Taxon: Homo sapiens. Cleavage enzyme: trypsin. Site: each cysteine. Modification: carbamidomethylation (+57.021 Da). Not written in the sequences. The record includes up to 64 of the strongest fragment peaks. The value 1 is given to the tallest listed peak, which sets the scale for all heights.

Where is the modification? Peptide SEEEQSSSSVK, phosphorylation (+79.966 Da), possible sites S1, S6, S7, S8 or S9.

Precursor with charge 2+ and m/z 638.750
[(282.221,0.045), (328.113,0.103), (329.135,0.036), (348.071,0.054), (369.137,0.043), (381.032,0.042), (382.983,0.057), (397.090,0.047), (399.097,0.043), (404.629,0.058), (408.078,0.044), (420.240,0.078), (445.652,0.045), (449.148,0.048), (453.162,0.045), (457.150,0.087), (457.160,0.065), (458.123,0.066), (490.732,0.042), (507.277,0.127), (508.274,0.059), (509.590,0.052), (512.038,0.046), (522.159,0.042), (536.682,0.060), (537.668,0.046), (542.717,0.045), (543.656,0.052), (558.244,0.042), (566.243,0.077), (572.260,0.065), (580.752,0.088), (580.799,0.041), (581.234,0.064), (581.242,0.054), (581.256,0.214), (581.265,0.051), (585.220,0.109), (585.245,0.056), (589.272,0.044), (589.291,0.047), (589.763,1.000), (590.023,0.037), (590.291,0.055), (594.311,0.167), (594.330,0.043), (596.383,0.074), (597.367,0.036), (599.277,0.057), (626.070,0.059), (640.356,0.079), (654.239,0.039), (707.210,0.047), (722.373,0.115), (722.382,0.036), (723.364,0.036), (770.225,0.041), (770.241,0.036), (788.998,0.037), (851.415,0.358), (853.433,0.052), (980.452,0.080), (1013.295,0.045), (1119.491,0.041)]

Placement on S1 fits y6 at 594.311, y7 at 722.373 and y8 at 851.415; placement on S6 does not. The fragment evidence, y5 at 507.277, y6 at 594.311 and y8 at 851.415, agrees with S1 but not with S7. The assignment to S1 agrees with y5 at 507.277, y6 at 594.311 and y8 at 851.415, while the assignment to S8 does not. The position is S1, as in S[Phospho]EEEQSSSSVK.

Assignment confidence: almost certain
Annotated peaks: 328.11: b3-H3PO4; 408.08: b3-H2O; 420.24: y4; 457.16: b4-H3PO4; 490.73: y9^2; 507.28: y5; 585.22: b5-H3PO4; 589.76: precursor-H3PO4^2; 594.31: y6; 722.37: y7; 770.23: b6; 851.42: y8; 980.45: y9; 1013.30: b9-H2O